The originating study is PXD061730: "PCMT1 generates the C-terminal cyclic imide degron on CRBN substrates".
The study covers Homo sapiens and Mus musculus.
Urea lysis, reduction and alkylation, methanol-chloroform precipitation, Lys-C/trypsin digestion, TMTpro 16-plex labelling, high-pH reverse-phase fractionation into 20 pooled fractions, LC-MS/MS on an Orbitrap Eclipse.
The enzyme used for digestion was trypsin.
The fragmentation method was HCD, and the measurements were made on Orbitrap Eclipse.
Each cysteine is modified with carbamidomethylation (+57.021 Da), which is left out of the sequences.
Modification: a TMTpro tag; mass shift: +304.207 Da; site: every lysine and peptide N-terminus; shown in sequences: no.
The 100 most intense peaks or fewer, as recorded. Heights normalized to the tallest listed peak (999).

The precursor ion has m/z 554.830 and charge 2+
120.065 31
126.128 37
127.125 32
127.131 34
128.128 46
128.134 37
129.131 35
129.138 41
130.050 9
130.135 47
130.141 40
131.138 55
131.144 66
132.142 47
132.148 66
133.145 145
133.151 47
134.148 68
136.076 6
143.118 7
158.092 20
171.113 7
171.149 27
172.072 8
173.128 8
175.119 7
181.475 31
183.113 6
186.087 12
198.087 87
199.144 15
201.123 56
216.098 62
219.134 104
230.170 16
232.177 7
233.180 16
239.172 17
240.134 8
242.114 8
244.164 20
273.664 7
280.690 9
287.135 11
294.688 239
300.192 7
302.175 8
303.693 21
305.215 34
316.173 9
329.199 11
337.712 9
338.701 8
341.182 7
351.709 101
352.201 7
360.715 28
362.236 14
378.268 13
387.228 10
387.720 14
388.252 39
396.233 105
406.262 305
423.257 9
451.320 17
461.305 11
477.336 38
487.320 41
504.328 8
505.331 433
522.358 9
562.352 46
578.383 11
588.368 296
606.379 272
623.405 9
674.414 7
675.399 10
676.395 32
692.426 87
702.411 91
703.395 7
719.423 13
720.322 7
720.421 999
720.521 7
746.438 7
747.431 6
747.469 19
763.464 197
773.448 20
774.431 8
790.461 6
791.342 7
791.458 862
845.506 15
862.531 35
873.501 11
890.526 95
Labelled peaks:
y1 +T: 120.07
y2 +V: 219.13
y7: 703.40
b1 +T: 406.26
b2 +V: 505.33
b3 +T: 606.38
b4 +N: 720.42
b5 +A: 791.46
b6 +V: 890.53
y2-H2O: 201.12
y3-H2O: 300.19
b2-H2O: 487.32
b3-H2O: 588.37
b4-H2O: 702.41
b5-H2O: 773.45
b5-NH3: 774.43
b6-NH3: 873.50
a1: 378.27
a2: 477.34
a3: 578.38
a4: 692.43
a5: 763.46
a6: 862.53
int AV-CO: 143.12
int NA-CO: 158.09
int AV: 171.11
int VV-CO: 171.15
int NA: 186.09
int TN-H2O: 198.09
int VV: 199.14
int TN: 216.10
int TNA: 287.14
tag ion: 305.22
reporter ion: 126.13
reporter ion: 127.13
reporter ion: 127.13
reporter ion: 128.13
reporter ion: 128.13
reporter ion: 129.13
reporter ion: 129.14
reporter ion: 130.14
reporter ion: 130.14
reporter ion: 131.14
reporter ion: 131.14
reporter ion: 132.14
reporter ion: 132.15
reporter ion: 133.15
reporter ion: 133.15
reporter ion: 134.15
Match: TVTNAVVT 0.99
Chemical formula: C42[13C]7H86N10[15N]2O16 | Explained intensity: 83% | Bond coverage: 7 of 7 | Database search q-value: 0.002 | Precursor neutral mass: 1107.645 Da | Termini: one end was not made by the enzyme | Order taken from the database: none